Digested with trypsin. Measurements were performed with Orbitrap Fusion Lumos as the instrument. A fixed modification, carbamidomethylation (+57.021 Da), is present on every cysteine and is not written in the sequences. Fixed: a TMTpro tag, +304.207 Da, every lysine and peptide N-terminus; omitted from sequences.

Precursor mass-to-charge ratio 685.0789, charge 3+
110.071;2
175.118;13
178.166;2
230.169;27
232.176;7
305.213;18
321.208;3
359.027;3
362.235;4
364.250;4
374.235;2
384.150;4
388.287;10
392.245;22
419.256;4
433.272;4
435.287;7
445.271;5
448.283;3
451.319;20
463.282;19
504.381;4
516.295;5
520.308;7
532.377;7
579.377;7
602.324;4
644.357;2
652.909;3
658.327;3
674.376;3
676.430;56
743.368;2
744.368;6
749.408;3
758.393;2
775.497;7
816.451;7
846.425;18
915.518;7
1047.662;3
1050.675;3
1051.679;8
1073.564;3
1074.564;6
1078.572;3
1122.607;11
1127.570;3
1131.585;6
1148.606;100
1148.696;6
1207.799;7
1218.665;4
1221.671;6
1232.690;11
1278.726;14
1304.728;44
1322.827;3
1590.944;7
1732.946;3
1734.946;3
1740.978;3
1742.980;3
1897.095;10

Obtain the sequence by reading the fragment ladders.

Charge 3+ and m/z 685.0789 put the neutral mass of the precursor at 2052.215 Da.

Take water plus a proton (19.018) as the start and read the y series from the C-terminus:
y1 451.319: +432.301 = K(+304.21)
y2 579.377: +128.058 = Q
y3 676.430: +97.053 = P
y4 775.497: +99.067 = V
y5 1207.799: +432.302 = K(+304.21)
y6 1322.827: +115.028 = tentatively D
y 1590.944: +268.117 = a gap that may be H + M (this step gives no order)
Last y ion to MH+: 462.28 = a gap that may be A + S, or G + T, after taking off the terminal +304.21 (this step gives no order)

b series read N-terminus first; origin at a proton (1.007):
b1 392.245: +391.238 = S with the terminal +304.21
b2 463.282: +71.037 = A
b 674.376: +211.094 = a gap that may be N + P (this step gives no order)
b 846.425: +172.049 = a gap that may be D + G (this step gives no order)
b 1278.726: +432.301 = K(+304.21)

Given the precursor mass, the b ion at 674.376 and the y ion at 1322.827 break bonds that are 57.03 apart: G

What the steps support is SA[211.094]G[115.028]KVPQK; they leave the rest open.

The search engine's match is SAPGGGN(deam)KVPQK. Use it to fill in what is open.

211.094: PGG, 211.096 by calculation
115.028: N(deam), 115.027 by calculation
The peptide's calculated mass is 2052.215 Da.

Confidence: almost certain
Labelled peaks: 451.319 y1, 579.377 y2, 676.430 y3, 775.497 y4, 1207.799 y5, 1322.827 y6, 1590.944 y10, 392.245 b1, 463.282 b2, 674.376 b5, 846.425 b7, 1278.726 b8, 445.271 b2-18, 364.250 a1, 435.287 a2, 384.150 internal-PGGGN(deam), 816.451 internal-PGGGN(deam)K, 305.213 whole tag